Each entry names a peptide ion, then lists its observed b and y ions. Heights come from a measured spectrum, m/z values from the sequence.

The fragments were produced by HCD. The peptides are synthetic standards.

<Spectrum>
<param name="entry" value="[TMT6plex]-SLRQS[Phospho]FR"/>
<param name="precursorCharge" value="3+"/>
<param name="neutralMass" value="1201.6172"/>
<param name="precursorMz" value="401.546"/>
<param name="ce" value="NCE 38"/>
<msms>
<Peak mz="175.119" intensity="1.000" ion="y1"/>
<Peak mz="293.697" intensity="0.600" ion="b3++"/>
<Peak mz="317.202" intensity="0.930" ion="b1"/>
<Peak mz="322.187" intensity="0.460" ion="y2"/>
<Peak mz="357.727" intensity="0.220" ion="b4++"/>
<Peak mz="430.286" intensity="0.610" ion="b2"/>
<Peak mz="586.387" intensity="0.070" ion="b3"/>
</msms>
</Spectrum>

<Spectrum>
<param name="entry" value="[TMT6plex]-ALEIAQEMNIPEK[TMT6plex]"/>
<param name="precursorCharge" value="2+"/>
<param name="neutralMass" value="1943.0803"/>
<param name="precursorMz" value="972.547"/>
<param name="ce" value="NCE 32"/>
<msms>
<Peak mz="301.207" intensity="0.140" ion="b1"/>
<Peak mz="376.276" intensity="0.220" ion="y1"/>
<Peak mz="414.291" intensity="0.130" ion="b2"/>
<Peak mz="505.318" intensity="0.020" ion="y2"/>
<Peak mz="543.334" intensity="0.390" ion="b3"/>
<Peak mz="602.371" intensity="1.000" ion="y3"/>
<Peak mz="656.418" intensity="0.260" ion="b4"/>
<Peak mz="715.455" intensity="0.110" ion="y4"/>
<Peak mz="727.455" intensity="0.210" ion="b5"/>
<Peak mz="829.498" intensity="0.090" ion="y5"/>
<Peak mz="855.514" intensity="0.150" ion="b6"/>
<Peak mz="960.539" intensity="0.110" ion="y6"/>
<Peak mz="984.556" intensity="0.190" ion="b7"/>
<Peak mz="1089.581" intensity="0.080" ion="y7"/>
<Peak mz="1115.597" intensity="0.110" ion="b8"/>
<Peak mz="1217.640" intensity="0.080" ion="y8"/>
<Peak mz="1229.640" intensity="0.260" ion="b9"/>
<Peak mz="1288.677" intensity="0.120" ion="y9"/>
<Peak mz="1342.724" intensity="0.260" ion="b10"/>
<Peak mz="1401.761" intensity="0.050" ion="y10"/>
<Peak mz="1530.803" intensity="0.030" ion="y11"/>
<Peak mz="1568.819" intensity="0.020" ion="b12"/>
<Peak mz="1643.888" intensity="0.020" ion="y12"/>
</msms>
</Spectrum>

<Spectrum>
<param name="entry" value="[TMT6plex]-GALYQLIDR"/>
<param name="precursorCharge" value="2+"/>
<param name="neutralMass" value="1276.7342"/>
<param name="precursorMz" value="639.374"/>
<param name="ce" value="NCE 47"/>
<msms>
<Peak mz="175.119" intensity="1.000" ion="y1"/>
<Peak mz="287.192" intensity="0.210" ion="b1"/>
<Peak mz="290.146" intensity="0.090" ion="y2"/>
<Peak mz="358.229" intensity="0.420" ion="b2"/>
<Peak mz="403.230" intensity="0.050" ion="y3"/>
<Peak mz="471.313" intensity="0.790" ion="b3"/>
<Peak mz="516.314" intensity="0.050" ion="y4"/>
<Peak mz="634.376" intensity="0.430" ion="b4"/>
<Peak mz="644.373" intensity="0.040" ion="y5"/>
<Peak mz="762.435" intensity="0.350" ion="b5"/>
<Peak mz="807.436" intensity="0.030" ion="y6"/>
<Peak mz="875.519" intensity="0.040" ion="b6"/>
<Peak mz="920.520" intensity="0.030" ion="y7"/>
<Peak mz="991.557" intensity="0.020" ion="y8"/>
<Peak mz="1103.630" intensity="0.020" ion="b8"/>
</msms>
</Spectrum>

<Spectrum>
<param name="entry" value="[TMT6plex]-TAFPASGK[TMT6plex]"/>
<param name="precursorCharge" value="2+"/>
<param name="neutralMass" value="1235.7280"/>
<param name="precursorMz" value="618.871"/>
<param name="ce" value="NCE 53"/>
<msms>
<Peak mz="331.218" intensity="1.000" ion="b1"/>
<Peak mz="376.276" intensity="0.100" ion="y1"/>
<Peak mz="402.255" intensity="0.710" ion="b2"/>
<Peak mz="433.297" intensity="0.120" ion="y2"/>
<Peak mz="520.329" intensity="0.160" ion="y3"/>
<Peak mz="549.323" intensity="0.150" ion="b3"/>
<Peak mz="591.366" intensity="0.080" ion="y4"/>
<Peak mz="688.419" intensity="0.140" ion="y5"/>
<Peak mz="835.488" intensity="0.010" ion="y6"/>
</msms>
</Spectrum>

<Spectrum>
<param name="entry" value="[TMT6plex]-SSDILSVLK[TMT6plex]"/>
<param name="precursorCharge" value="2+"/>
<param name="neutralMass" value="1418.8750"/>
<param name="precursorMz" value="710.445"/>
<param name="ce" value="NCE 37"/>
<msms>
<Peak mz="317.202" intensity="0.150" ion="b1"/>
<Peak mz="376.276" intensity="0.470" ion="y1"/>
<Peak mz="404.234" intensity="0.070" ion="b2"/>
<Peak mz="489.360" intensity="0.380" ion="y2"/>
<Peak mz="519.261" intensity="1.000" ion="b3"/>
<Peak mz="588.428" intensity="0.160" ion="y3"/>
<Peak mz="632.345" intensity="0.360" ion="b4"/>
<Peak mz="675.460" intensity="0.370" ion="y4"/>
<Peak mz="745.429" intensity="0.330" ion="b5"/>
<Peak mz="788.544" intensity="0.240" ion="y5"/>
<Peak mz="832.461" intensity="0.310" ion="b6"/>
<Peak mz="901.628" intensity="0.250" ion="y6"/>
<Peak mz="931.530" intensity="0.180" ion="b7"/>
<Peak mz="1016.655" intensity="0.050" ion="y7"/>
<Peak mz="1044.614" intensity="0.150" ion="b8"/>
<Peak mz="1103.687" intensity="0.080" ion="y8"/>
</msms>
</Spectrum>

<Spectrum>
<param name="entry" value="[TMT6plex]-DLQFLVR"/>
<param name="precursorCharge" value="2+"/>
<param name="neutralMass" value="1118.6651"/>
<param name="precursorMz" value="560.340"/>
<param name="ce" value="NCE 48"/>
<msms>
<Peak mz="175.119" intensity="0.780" ion="y1"/>
<Peak mz="274.187" intensity="0.080" ion="y2"/>
<Peak mz="345.197" intensity="0.590" ion="b1"/>
<Peak mz="387.271" intensity="0.060" ion="y3"/>
<Peak mz="458.281" intensity="0.450" ion="b2"/>
<Peak mz="534.340" intensity="0.060" ion="y4"/>
<Peak mz="586.340" intensity="1.000" ion="b3"/>
<Peak mz="662.398" intensity="0.030" ion="y5"/>
<Peak mz="733.408" intensity="0.250" ion="b4"/>
<Peak mz="775.482" intensity="0.220" ion="y6"/>
<Peak mz="846.492" intensity="0.030" ion="b5"/>
</msms>
</Spectrum>

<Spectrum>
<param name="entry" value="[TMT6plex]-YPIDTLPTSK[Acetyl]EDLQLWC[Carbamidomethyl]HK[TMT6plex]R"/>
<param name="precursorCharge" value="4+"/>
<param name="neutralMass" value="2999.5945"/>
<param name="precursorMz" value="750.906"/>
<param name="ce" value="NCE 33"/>
<msms>
<Peak mz="175.119" intensity="0.070" ion="y1"/>
<Peak mz="393.234" intensity="0.200" ion="b1"/>
<Peak mz="415.237" intensity="0.030" ion="y4++"/>
<Peak mz="490.286" intensity="0.040" ion="b2"/>
<Peak mz="508.276" intensity="0.050" ion="y5++"/>
<Peak mz="564.819" intensity="0.100" ion="y6++"/>
<Peak mz="595.321" intensity="0.030" ion="y11+++"/>
<Peak mz="603.370" intensity="0.150" ion="b3"/>
<Peak mz="624.331" intensity="0.050" ion="y12+++"/>
<Peak mz="628.848" intensity="0.100" ion="y7++"/>
<Peak mz="658.014" intensity="0.020" ion="y13+++"/>
<Peak mz="669.436" intensity="0.020" ion="y3"/>
<Peak mz="685.390" intensity="0.250" ion="y8++"/>
<Peak mz="690.365" intensity="0.810" ion="y14+++"/>
<Peak mz="718.397" intensity="0.450" ion="b4"/>
<Peak mz="742.903" intensity="0.320" ion="y9++"/>
<Peak mz="807.425" intensity="0.410" ion="y10++"/>
<Peak mz="819.445" intensity="0.740" ion="b5"/>
<Peak mz="829.466" intensity="0.020" ion="y4"/>
<Peak mz="892.477" intensity="0.150" ion="y11++"/>
<Peak mz="932.529" intensity="0.560" ion="b6"/>
<Peak mz="935.993" intensity="0.410" ion="y12++"/>
<Peak mz="936.993" intensity="0.190" ion="b14++"/>
<Peak mz="986.517" intensity="0.300" ion="y13++"/>
<Peak mz="1015.546" intensity="0.040" ion="y5"/>
<Peak mz="1035.044" intensity="1.000" ion="y14++"/>
<Peak mz="1130.630" intensity="0.030" ion="b8"/>
</msms>
</Spectrum>

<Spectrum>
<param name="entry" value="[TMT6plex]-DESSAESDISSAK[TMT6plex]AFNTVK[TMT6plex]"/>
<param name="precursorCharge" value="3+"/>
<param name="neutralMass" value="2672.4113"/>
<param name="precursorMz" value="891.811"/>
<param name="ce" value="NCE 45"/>
<msms>
<Peak mz="345.197" intensity="0.670" ion="b1"/>
<Peak mz="376.276" intensity="0.690" ion="y1"/>
<Peak mz="419.255" intensity="0.020" ion="y5++"/>
<Peak mz="474.240" intensity="0.450" ion="b2"/>
<Peak mz="475.344" intensity="0.250" ion="y2"/>
<Peak mz="561.272" intensity="0.310" ion="b3"/>
<Peak mz="576.392" intensity="0.210" ion="y3"/>
<Peak mz="633.403" intensity="0.020" ion="y7++"/>
<Peak mz="648.304" intensity="0.460" ion="b4"/>
<Peak mz="690.435" intensity="0.210" ion="y4"/>
<Peak mz="719.341" intensity="0.350" ion="b5"/>
<Peak mz="755.953" intensity="0.020" ion="y10++"/>
<Peak mz="812.495" intensity="0.030" ion="y11++"/>
<Peak mz="837.503" intensity="0.160" ion="y5"/>
<Peak mz="848.383" intensity="0.370" ion="b6"/>
<Peak mz="883.446" intensity="0.100" ion="b13++"/>
<Peak mz="908.540" intensity="0.140" ion="y6"/>
<Peak mz="918.965" intensity="0.040" ion="b14++"/>
<Peak mz="992.499" intensity="0.030" ion="b15++"/>
<Peak mz="1050.443" intensity="1.000" ion="b8"/>
<Peak mz="1100.597" intensity="0.020" ion="y17++"/>
<Peak mz="1163.526" intensity="0.130" ion="b9"/>
<Peak mz="1250.559" intensity="0.090" ion="b10"/>
<Peak mz="1337.591" intensity="0.050" ion="b11"/>
<Peak mz="1408.628" intensity="0.040" ion="b12"/>
</msms>
</Spectrum>

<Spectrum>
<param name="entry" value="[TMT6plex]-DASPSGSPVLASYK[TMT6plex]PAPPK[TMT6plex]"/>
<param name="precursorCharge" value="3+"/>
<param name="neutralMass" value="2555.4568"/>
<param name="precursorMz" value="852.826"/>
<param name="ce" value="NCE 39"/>
<msms>
<Peak mz="345.197" intensity="0.600" ion="b1"/>
<Peak mz="376.276" intensity="0.790" ion="y1"/>
<Peak mz="416.234" intensity="0.270" ion="b2"/>
<Peak mz="473.328" intensity="0.550" ion="y2"/>
<Peak mz="503.266" intensity="0.440" ion="b3"/>
<Peak mz="548.368" intensity="0.050" ion="y6++"/>
<Peak mz="570.381" intensity="1.000" ion="y3"/>
<Peak mz="641.418" intensity="0.080" ion="y4"/>
<Peak mz="673.416" intensity="0.020" ion="y8++"/>
<Peak mz="687.351" intensity="0.090" ion="b5"/>
<Peak mz="738.471" intensity="0.250" ion="y5"/>
<Peak mz="744.373" intensity="0.150" ion="b6"/>
<Peak mz="831.405" intensity="0.330" ion="b7"/>
<Peak mz="910.004" intensity="0.100" ion="b14++"/>
<Peak mz="928.457" intensity="0.040" ion="b8"/>
<Peak mz="1027.526" intensity="0.130" ion="b9"/>
<Peak mz="1140.610" intensity="0.110" ion="b10"/>
<Peak mz="1211.647" intensity="0.040" ion="b11"/>
<Peak mz="1298.679" intensity="0.050" ion="b12"/>
</msms>
</Spectrum>

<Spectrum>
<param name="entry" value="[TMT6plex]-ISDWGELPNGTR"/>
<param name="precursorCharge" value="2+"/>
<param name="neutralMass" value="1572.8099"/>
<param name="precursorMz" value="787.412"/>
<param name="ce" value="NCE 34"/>
<msms>
<Peak mz="175.119" intensity="0.250" ion="y1"/>
<Peak mz="276.167" intensity="0.030" ion="y2"/>
<Peak mz="333.188" intensity="0.070" ion="y3"/>
<Peak mz="343.254" intensity="0.480" ion="b1"/>
<Peak mz="430.286" intensity="0.120" ion="b2"/>
<Peak mz="447.231" intensity="0.010" ion="y4"/>
<Peak mz="544.284" intensity="0.260" ion="y5"/>
<Peak mz="545.313" intensity="1.000" ion="b3"/>
<Peak mz="657.368" intensity="0.380" ion="y6"/>
<Peak mz="731.393" intensity="0.090" ion="b4"/>
<Peak mz="786.410" intensity="0.040" ion="y7"/>
<Peak mz="788.414" intensity="0.130" ion="b5"/>
<Peak mz="843.432" intensity="0.140" ion="y8"/>
<Peak mz="917.457" intensity="0.420" ion="b6"/>
<Peak mz="1029.511" intensity="0.600" ion="y9"/>
<Peak mz="1030.541" intensity="0.460" ion="b7"/>
<Peak mz="1144.538" intensity="0.060" ion="y10"/>
<Peak mz="1231.570" intensity="0.310" ion="y11"/>
<Peak mz="1241.636" intensity="0.030" ion="b9"/>
<Peak mz="1399.706" intensity="0.050" ion="b11"/>
</msms>
</Spectrum>

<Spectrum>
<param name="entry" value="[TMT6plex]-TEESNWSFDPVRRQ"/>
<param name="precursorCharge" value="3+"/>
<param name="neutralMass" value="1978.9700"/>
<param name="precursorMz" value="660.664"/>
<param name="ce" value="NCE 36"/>
<msms>
<Peak mz="303.178" intensity="0.020" ion="y2"/>
<Peak mz="328.204" intensity="1.000" ion="y5++"/>
<Peak mz="331.218" intensity="0.020" ion="b1"/>
<Peak mz="460.260" intensity="0.030" ion="b2"/>
<Peak mz="589.303" intensity="0.040" ion="b3"/>
<Peak mz="655.400" intensity="0.040" ion="y5"/>
<Peak mz="676.335" intensity="0.040" ion="b4"/>
<Peak mz="696.344" intensity="0.010" ion="y11++"/>
<Peak mz="790.378" intensity="0.100" ion="b5"/>
<Peak mz="976.457" intensity="0.020" ion="b6"/>
<Peak mz="1063.489" intensity="0.010" ion="b7"/>
<Peak mz="1325.585" intensity="0.060" ion="b9"/>
</msms>
</Spectrum>